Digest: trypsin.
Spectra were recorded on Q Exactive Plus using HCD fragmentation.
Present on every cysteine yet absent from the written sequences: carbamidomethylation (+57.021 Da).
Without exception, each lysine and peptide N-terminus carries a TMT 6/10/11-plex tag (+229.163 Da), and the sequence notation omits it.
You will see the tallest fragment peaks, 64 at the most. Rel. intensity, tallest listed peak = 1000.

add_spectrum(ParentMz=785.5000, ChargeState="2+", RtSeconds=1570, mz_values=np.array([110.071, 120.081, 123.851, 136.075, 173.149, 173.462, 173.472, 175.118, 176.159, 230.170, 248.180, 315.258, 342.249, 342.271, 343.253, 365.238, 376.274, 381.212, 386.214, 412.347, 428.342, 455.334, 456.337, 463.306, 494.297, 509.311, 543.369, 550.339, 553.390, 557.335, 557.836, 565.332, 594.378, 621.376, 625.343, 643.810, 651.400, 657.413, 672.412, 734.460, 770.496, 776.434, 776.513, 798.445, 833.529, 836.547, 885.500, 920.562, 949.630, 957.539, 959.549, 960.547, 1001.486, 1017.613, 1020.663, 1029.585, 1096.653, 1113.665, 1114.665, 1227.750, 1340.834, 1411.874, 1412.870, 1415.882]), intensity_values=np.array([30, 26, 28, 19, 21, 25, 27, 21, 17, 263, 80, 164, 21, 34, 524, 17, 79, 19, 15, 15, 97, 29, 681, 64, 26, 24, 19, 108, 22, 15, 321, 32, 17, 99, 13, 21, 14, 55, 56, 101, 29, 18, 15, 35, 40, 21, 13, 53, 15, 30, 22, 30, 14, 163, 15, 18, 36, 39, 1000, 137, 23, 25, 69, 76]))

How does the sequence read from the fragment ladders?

The precursor, m/z 785.5000 with charge state 2+, has neutral mass 1568.985 Da.

y series, reading in from the C-terminus, initial value water plus a proton (19.018):
y1 376.274: +357.256 = K(+229.16)
y2 463.306: +87.032 = S
y3 550.339: +87.033 = S
y4 621.376: +71.037 = A
y5 734.460: +113.084 = L/I
y6 833.529: +99.069 = V
y7 920.562: +87.033 = S
y8 1017.613: +97.051 = P
y9 1114.665: +97.052 = P
y10 1227.750: +113.085 = L/I
From the final y ion to the full peptide (MH+): 342.24 = L/I with the terminal +229.16

b ladder as read from the N-terminus, with a proton (1.007) as the base:
b1 343.253: +342.246 = L/I with the terminal +229.16
b2 456.337: +113.084 = L/I
b3 553.390: +97.053 = P
b(n) 836.547: +283.157 = residues left unassigned
b(n) 949.630: +113.083 = L/I
b(n) 1020.663: +71.033 = A
MH+ - H2O - last b ion: 531.32 = residues left unassigned

The matching sequence is IIPPSVLASSK, which has a calculated mass of 1568.991 Da. The steps do not tell L from I, so the letters chosen there are not shown by the ladders.

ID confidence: 99%
Fragment annotation: 376.274: y1, 463.306: y2, 550.339: y3, 621.376: y4, 734.460: y5, 833.529: y6, 920.562: y7, 1017.613: y8, 509.311: y8(2+), 1114.665: y9, 557.836: y9(2+), 1227.750: y10, 343.253: b1, 456.337: b2, 553.390: b3, 836.547: b6, 949.630: b7, 1020.663: b8, 1096.653: y9-H2O, 315.258: a1, 428.342: a2, 381.212: internal-PPSV, 494.297: internal-PPSVL, 565.332: internal-PPSVLA, 230.170: tag ion